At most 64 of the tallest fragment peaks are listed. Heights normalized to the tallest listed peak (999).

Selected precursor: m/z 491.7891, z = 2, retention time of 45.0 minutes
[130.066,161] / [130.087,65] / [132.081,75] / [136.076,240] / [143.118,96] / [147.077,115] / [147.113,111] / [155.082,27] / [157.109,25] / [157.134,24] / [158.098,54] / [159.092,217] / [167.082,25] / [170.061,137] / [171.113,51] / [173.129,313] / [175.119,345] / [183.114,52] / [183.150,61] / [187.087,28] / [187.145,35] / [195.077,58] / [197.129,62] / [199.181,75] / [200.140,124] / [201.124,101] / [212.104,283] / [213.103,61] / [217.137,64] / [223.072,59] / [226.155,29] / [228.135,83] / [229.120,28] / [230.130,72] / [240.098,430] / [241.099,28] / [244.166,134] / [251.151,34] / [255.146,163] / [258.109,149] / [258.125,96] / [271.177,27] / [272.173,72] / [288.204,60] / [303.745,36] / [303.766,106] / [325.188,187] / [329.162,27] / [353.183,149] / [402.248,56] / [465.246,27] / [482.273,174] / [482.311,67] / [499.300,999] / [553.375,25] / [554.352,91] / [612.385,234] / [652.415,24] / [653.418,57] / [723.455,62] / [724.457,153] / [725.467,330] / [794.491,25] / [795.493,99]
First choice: EQLLPNLR
Match confidence: high, 99%
Modifications: none
Cleavages seen: 6 of 7
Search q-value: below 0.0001
Protein: Pterin-4-alpha-carbinolamine dehydratase (PCBD1, A0A9L0SNJ1)
Organism: Equus caballus
Stretches of unproven order: E1-Q2
Fragment annotation: y1 +R 175.119, y2 +L 288.204, y3 +N 402.248, y4 +P 499.300, y5 +L 612.385, y6 +L 725.467, b2 +EQ 258.109, y1-H2O 157.109, y2-NH3 271.177, y4-NH3 482.273, b2-H2O 240.098, b3-H2O 353.183, int LPN 325.188
Apparently also in the isolation window: WAAVAPLPR, 2+, precursor 490.79. Ions: b2 258.125, y2 272.173, b3 329.162, y4 482.311, y6 652.415, y7 723.455, y8 794.491

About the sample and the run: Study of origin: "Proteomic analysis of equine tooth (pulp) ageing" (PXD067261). The sample was obtained from Equus caballus. The sample: material: dental pulp of cheek tooth; extract: guanidine hydrochloride extract. The proteins were cleaved with trypsin. Tandem mass spectra were obtained on Q Exactive HF.